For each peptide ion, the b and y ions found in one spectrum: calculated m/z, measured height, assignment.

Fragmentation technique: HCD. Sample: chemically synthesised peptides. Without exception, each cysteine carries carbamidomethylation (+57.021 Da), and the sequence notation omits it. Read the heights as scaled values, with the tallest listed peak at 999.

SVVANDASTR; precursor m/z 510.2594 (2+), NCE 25
175.119  221 <y(1)+>; 187.108  784 <b(2)+>; 286.176  374 <b(3)+>
332.156  86 <y(6)++>; 357.213  114 <b(4)+>; 417.209  604 <y(8)++>
549.263  319 <y(5)+>; 663.306  655 <y(6)+>; 734.343  999 <y(7)+>
744.352  122 <b(8)+>; 833.411  814 <y(8)+>

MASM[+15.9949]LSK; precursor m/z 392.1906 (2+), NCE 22
147.113  65 <y(1)+>; 203.085  261 <b(2)+>; 234.145  45 <y(2)+>
347.229  36 <y(3)+>; 494.264  27 <y(4)+>; 581.296  748 <y(5)+>
652.333  999 <y(6)+>

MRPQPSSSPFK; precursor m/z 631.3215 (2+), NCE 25
147.113  590 <y(1)+>; 288.149  684 <b(2)+>; 294.181  95 <y(2)+>
349.176  28 <b(6)++>; 391.234  825 <y(3)+>; 436.208  63 <b(8)++>
478.266  175 <y(4)+>; 484.735  158 <b(9)++>; 487.751  180 <y(9)++>
513.260  252 <b(4)+>; 558.269  91 <b(10)++>; 565.298  82 <y(5)+>
565.801  62 <y(10)++>; 610.313  48 <b(5)+>; 652.330  35 <y(6)+>
697.345  132 <b(6)+>; 749.383  345 <y(7)+>; 784.377  142 <b(7)+>
871.409  999 <b(8)+>; 974.494  813 <y(9)+>; 1115.530  687 <b(10)+>

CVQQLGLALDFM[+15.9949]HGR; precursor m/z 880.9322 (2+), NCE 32
175.119  145 <y(1)+>; 232.140  192 <y(2)+>; 260.106  650 <b(2)+>
369.199  156 <y(3)+>; 388.165  754 <b(3)+>; 516.224  555 <b(4)+>
629.308  240 <b(5)+>; 663.303  328 <y(5)+>; 686.329  88 <b(6)+>
751.383  39 <y(13)++>; 778.330  263 <y(6)+>; 799.413  62 <b(7)+>
870.450  62 <b(8)+>; 891.414  309 <y(7)+>; 962.451  523 <y(8)+>
1075.535  208 <y(9)+>; 1132.557  999 <y(10)+>; 1245.630  317 <b(11)+>
1245.641  317 <y(11)+>; 1373.699  154 <y(12)+>; 1501.758  47 <y(13)+>

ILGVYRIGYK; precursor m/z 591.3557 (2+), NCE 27
147.113  75 <y(1)+>; 227.175  310 <b(2)+>; 284.197  130 <b(3)+>
310.176  25 <y(2)+>; 367.198  35 <y(3)+>; 383.265  35 <b(4)+>
449.761  20 <y(7)++>; 478.272  331 <y(8)++>; 480.282  24 <y(4)+>
534.814  487 <y(9)++>; 636.383  37 <y(5)+>; 702.430  30 <b(6)+>
799.446  264 <y(6)+>; 815.514  25 <b(7)+>; 872.535  35 <b(8)+>
898.515  51 <y(7)+>; 955.536  999 <y(8)+>; 1035.599  76 <b(9)+>
1068.620  133 <y(9)+>

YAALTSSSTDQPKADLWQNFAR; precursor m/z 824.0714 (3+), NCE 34
175.119  499 <y(1)+>; 235.108  999 <b(2)+>; 306.145  598 <b(3)+>
507.267  94 <y(4)+>; 635.326  99 <y(5)+>; 821.405  136 <y(6)+>
825.404  858 <b(16)++>; 934.489  269 <y(7)+>; 975.969  105 <y(17)++>
1026.493  213 <y(18)++>; 1049.516  189 <y(8)+>; 1120.553  306 <y(9)+>
1345.701  330 <y(11)+>

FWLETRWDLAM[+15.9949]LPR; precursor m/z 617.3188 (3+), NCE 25
266.649  1 <y(4)++>; 272.172  12 <y(2)+>; 302.168  2 <y(5)++>
334.155  234 <b(2)+>; 358.710  6 <y(6)++>; 385.256  6 <y(3)+>
417.219  4 <b(6)++>; 447.239  21 <b(3)+>; 532.291  20 <y(4)+>
567.772  11 <b(8)++>; 576.282  6 <b(4)+>; 587.313  14 <y(9)++>
603.328  26 <y(5)+>; 624.314  9 <b(9)++>; 637.837  91 <y(10)++>
659.833  2 <b(10)++>; 702.359  232 <y(11)++>; 716.412  23 <y(6)+>
733.350  2 <b(11)++>; 758.901  999 <y(12)++>; 831.439  7 <y(7)+>
833.430  4 <b(6)+>; 851.940  110 <y(13)++>; 1017.519  5 <y(8)+>
1134.537  6 <b(8)+>; 1247.621  2 <b(9)+>

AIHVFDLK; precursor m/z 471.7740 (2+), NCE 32
147.113  470 <y(1)+>; 185.128  44 <b(2)+>; 260.197  999 <y(2)+>
322.187  606 <b(3)+>; 375.224  65 <y(3)+>; 379.713  447 <y(6)++>
421.256  199 <b(4)+>; 436.255  24 <y(7)++>; 522.292  245 <y(4)+>
568.324  31 <b(5)+>; 621.361  271 <y(5)+>; 683.351  235 <b(6)+>
758.420  243 <y(6)+>; 796.435  17 <b(7)+>; 871.504  8 <y(7)+>

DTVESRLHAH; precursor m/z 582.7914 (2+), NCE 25
156.077  999 <y(1)+>; 217.082  121 <b(2)+>; 227.114  371 <y(2)+>
316.150  38 <b(3)+>; 360.699  73 <y(6)++>; 364.173  77 <y(3)+>
401.209  137 <b(7)++>; 425.220  62 <y(7)++>; 445.193  39 <b(4)+>
469.738  165 <b(8)++>; 474.754  128 <y(8)++>; 477.257  50 <y(4)+>
505.257  224 <b(9)++>; 525.278  326 <y(9)++>; 633.358  40 <y(5)+>
720.390  184 <y(6)+>; 801.410  112 <b(7)+>; 849.433  245 <y(7)+>
938.469  403 <b(8)+>; 948.501  105 <y(8)+>; 1009.506  960 <b(9)+>

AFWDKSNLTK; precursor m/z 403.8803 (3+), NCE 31
147.113  513 <y(1)+>; 219.113  304 <b(2)+>; 248.160  476 <y(2)+>
345.711  138 <y(6)++>; 361.245  140 <y(3)+>; 403.224  490 <y(7)++>
475.287  145 <y(4)+>; 496.264  809 <y(8)++>; 562.320  897 <y(5)+>
569.798  174 <y(9)++>; 690.414  560 <y(6)+>; 805.441  999 <y(7)+>
991.521  46 <y(8)+>